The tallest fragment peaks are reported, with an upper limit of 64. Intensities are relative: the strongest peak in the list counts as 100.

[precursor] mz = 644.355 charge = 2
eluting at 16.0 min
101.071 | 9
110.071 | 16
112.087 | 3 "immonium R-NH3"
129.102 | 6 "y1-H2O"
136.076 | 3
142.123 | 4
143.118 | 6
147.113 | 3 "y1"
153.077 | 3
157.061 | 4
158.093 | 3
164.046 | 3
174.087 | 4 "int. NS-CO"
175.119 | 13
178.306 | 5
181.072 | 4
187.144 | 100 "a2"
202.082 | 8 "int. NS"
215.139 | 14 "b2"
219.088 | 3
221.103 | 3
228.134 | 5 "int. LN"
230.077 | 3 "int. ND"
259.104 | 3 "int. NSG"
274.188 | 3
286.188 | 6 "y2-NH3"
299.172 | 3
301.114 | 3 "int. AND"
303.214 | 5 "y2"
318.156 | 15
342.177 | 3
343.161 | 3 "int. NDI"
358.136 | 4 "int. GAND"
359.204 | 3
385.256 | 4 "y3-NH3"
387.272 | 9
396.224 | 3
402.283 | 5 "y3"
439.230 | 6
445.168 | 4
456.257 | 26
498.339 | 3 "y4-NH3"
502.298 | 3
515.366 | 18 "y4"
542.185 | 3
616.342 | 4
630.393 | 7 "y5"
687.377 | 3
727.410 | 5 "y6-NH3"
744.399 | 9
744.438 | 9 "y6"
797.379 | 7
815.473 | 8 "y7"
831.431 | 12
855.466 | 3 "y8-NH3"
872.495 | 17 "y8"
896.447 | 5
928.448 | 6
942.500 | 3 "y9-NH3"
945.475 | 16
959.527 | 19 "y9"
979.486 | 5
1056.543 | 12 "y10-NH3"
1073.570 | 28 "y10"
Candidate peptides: {"TLNSGANDIVRK": "99%"}
Mods: none | Monoisotopic mass: 1286.6943 Da | Share of listed intensity explained: 58% | Cleavages seen: 10 of 11 | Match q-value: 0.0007 | Organism: Scylla paramamosain

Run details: Species: Scylla paramamosain. The protein sample was treated with trypsin for digestion. Acquisition: HCD on Orbitrap Fusion Lumos.